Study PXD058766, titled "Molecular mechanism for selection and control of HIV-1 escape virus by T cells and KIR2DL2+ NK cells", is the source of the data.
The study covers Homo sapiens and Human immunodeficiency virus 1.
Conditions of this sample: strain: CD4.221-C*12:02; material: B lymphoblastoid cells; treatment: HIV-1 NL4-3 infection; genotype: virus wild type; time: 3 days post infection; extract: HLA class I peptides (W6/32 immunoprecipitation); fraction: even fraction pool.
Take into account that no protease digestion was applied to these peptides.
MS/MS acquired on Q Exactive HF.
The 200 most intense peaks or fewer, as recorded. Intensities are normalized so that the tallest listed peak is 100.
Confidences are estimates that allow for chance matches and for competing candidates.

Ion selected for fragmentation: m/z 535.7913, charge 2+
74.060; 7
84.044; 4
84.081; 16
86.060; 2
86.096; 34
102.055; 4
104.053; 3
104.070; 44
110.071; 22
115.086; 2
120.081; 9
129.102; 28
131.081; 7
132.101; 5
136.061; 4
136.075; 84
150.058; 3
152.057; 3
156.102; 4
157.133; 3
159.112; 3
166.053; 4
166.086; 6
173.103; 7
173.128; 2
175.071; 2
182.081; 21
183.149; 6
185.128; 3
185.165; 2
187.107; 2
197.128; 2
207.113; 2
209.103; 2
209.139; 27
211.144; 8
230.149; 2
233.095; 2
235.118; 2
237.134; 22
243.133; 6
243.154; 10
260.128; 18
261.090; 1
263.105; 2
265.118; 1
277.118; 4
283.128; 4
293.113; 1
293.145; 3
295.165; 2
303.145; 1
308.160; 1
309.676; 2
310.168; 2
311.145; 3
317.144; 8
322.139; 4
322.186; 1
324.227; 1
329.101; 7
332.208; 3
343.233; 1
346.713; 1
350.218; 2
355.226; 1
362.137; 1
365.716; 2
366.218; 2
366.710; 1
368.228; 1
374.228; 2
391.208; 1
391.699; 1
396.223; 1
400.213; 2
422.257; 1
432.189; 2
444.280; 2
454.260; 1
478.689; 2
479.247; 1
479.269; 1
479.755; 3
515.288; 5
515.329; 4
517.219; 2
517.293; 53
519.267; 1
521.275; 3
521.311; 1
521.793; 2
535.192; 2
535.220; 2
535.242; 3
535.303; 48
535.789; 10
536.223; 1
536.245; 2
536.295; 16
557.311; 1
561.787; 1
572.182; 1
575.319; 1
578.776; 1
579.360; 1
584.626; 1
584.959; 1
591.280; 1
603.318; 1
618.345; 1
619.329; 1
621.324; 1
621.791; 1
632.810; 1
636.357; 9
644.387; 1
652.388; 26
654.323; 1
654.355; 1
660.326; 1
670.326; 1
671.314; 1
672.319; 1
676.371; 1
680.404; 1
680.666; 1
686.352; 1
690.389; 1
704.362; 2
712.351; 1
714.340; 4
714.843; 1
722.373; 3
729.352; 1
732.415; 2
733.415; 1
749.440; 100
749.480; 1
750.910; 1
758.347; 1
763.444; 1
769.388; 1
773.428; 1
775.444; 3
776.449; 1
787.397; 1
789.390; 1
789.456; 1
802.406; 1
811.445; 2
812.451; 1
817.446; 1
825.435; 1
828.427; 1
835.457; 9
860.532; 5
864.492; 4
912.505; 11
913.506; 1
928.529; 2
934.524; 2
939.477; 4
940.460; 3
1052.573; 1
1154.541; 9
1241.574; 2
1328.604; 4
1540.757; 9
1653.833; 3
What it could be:
1. SAYPHRLNL (prob. 0.98)
Modified residues: none | Precursor mass error: +1.1 ppm | Share of listed intensity explained: 34% | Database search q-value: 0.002 | From protein: Regulation of nuclear pre-mRNA domain-containing protein 2 (RPRD2, Q5VT52) | Neutral mass: 1069.568 Da | Stretches of unproven order: S1-A2
Explained peaks: y6 = 749.440, imm(Y) = 136.075, imm(L/I) = 86.096, y5 = 652.388, imm(H) = 110.071, y7 = 912.505, precursor(2+) = 535.789, a2 = 131.081, y1 = 132.101, y4 = 515.329, b3 = 322.139, b8 = 939.477, y6-17 = 732.415, y6-17(2+) = 366.710, b6 = 712.351, internal PHRLN = 618.345, b7 = 825.435, y7+i = 913.506, y6-17+i = 733.415